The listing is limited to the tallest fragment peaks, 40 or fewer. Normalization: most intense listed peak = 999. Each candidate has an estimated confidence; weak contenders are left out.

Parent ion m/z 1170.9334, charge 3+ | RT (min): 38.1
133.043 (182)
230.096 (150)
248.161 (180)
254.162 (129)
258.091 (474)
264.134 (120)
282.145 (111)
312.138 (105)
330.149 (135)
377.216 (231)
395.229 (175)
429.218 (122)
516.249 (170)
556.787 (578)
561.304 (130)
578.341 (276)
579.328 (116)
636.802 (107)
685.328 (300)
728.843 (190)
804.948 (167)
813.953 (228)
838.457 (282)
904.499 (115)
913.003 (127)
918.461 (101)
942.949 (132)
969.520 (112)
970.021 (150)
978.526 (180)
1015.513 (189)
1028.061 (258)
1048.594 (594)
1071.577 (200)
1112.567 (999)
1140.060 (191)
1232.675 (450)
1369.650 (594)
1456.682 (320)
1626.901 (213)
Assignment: RPQPVPYPLPSPPSLPTMVSPC(+57.02)PPPEAMIETK (90%)
Modifications: carbamidomethylation on C22; Elemental formula: C159H252N38O45S3; Monoisotopic mass: 3509.7761 Da; Mass error: +0.6 ppm; Backbone bonds with an ion: 15 of 31; Organism: Toxoplasma gondii; Neutral mass: 3509.778 Da
Fragment assignments:
133.04	imm C(cam)
230.10	int. PC(+57.02)-CO
248.16	y2
254.16	b2
258.09	int. PC(+57.02)
264.13	int. PSP-H2O
282.15	int. PSP
312.14	int. PTM-H2O
330.15	int. PTM
395.23	int. PLPS
429.22	int. PTMV
516.25	int. PTMVS
556.79	y10^2+
578.34	b5
636.80	y11^2+
685.33	y12^2+
728.84	y13^2+
804.95	b15-H2O^2+
813.95	b15^2+
838.46	b7
904.50	b17-NH3^2+
913.00	b17^2+
918.46	y8
942.95	y17^2+
969.52	b18-H2O^2+
970.02	b18-NH3^2+
978.53	b18^2+
1015.51	y9
1028.06	b19^2+
1048.59	b9
1071.58	b20^2+
1112.57	y10
1140.06	y21^2+
1232.68	b11
1369.65	y12
1456.68	y13
1626.90	b15

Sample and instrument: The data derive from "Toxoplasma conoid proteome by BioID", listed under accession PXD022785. Material from Toxoplasma gondii RH was analysed. Recorded for this sample: strain: RH Δku80 TATi; material: tachyzoites; treatment: biotin; dose: 150 µM; time: 24 h; medium: ED1 medium in human foreskin fibroblasts; extract: streptavidin pulldown. Digest: trypsin. Measurements were performed with Q Exactive as the instrument.